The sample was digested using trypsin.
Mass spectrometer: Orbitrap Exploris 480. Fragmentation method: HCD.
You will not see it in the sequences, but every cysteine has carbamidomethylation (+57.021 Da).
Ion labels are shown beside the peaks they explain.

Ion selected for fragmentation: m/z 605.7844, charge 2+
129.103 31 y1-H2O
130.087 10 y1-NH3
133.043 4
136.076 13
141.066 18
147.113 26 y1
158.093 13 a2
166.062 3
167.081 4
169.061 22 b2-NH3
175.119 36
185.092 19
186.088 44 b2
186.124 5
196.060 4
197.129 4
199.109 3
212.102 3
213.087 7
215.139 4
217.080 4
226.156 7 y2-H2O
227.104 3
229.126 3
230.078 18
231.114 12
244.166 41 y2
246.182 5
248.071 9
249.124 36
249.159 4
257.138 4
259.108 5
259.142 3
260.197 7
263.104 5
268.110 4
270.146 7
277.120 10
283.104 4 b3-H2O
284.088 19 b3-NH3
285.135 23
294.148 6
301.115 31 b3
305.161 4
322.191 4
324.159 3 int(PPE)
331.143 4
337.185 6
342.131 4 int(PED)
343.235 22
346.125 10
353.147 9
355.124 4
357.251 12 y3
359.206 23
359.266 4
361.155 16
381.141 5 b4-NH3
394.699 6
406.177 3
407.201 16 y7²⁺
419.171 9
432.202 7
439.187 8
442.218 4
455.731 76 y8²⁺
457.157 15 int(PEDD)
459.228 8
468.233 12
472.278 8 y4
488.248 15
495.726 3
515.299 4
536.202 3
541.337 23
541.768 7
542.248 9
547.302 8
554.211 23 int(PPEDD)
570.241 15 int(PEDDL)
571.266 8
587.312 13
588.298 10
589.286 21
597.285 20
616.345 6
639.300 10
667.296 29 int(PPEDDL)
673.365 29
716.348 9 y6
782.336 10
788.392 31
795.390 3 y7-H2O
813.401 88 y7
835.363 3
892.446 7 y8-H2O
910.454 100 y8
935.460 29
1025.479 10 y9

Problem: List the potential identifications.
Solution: ANDPPEDDLPK, probability 99%

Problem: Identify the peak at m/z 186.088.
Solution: m/z 186.088 is due to b2, that is, the first 2 residues (AN), charge 1+.